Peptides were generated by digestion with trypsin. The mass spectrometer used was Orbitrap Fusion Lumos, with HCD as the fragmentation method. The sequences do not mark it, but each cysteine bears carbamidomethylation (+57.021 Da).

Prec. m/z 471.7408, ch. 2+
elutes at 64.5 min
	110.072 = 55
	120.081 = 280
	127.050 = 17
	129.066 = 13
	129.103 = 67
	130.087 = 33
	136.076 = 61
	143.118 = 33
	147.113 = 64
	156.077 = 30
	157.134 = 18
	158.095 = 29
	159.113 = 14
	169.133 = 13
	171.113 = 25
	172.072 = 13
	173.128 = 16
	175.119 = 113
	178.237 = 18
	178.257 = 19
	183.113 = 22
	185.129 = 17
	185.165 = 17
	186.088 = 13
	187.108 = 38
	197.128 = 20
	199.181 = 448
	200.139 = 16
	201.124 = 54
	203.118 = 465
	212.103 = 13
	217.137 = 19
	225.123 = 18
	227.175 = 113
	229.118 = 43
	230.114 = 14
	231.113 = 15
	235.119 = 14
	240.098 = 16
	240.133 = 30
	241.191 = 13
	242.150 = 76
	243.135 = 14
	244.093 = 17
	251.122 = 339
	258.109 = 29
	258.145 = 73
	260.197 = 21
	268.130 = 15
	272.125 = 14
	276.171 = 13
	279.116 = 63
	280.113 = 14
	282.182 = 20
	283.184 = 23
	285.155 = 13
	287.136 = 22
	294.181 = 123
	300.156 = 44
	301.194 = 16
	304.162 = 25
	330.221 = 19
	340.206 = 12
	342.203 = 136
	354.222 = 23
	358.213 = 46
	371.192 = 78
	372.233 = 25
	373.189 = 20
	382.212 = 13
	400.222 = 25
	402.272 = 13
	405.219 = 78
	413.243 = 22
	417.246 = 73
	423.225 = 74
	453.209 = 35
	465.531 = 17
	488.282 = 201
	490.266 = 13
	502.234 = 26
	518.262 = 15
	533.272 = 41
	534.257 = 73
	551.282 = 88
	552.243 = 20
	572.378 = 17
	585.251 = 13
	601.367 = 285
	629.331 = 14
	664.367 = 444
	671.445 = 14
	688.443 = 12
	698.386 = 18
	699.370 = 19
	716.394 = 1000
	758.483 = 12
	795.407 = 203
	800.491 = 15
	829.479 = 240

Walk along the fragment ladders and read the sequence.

The neutral mass calculated from the precursor m/z 471.7408 and charge 2+ is 941.467 Da.

For the y series, read from the C-terminus and start from water plus a proton (19.018):
y1 147.113: +128.095 = K
y2 294.181: +147.068 = F
y3 423.225: +129.044 = E
y4 551.282: +128.057 = Q
y5 664.367: +113.085 = L/I
y6 795.407: +131.040 = M
From the final y ion to the whole peptide (MH+): 147.07 = F

The match is FMLQEFK (calculated mass 941.468 Da). Caveat: nothing in these steps tells L from I.

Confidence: 99%
Fragment annotation:
y5: 664.367
a2: 251.122
Imm-F: 120.081
y6: 795.407
y2: 294.181
y4: 551.282
int LQE: 371.192
y3: 423.225
y4-NH3: 534.257
y1-H2O: 129.103
y1: 147.113
b2: 279.116
y4-H2O: 533.272
y1-NH3: 130.087
int MLQE: 502.234
int MLQ: 373.189
int LQEF: 518.262
y2-H2O: 276.171
Likely interfering peptide: LLDLALER/2 at m/z 471.78, with y1 175.119, b2 227.175, y2 304.162, b3 342.203, y3 417.246, y4 488.282, y5 601.367, y6 716.394, y7 829.479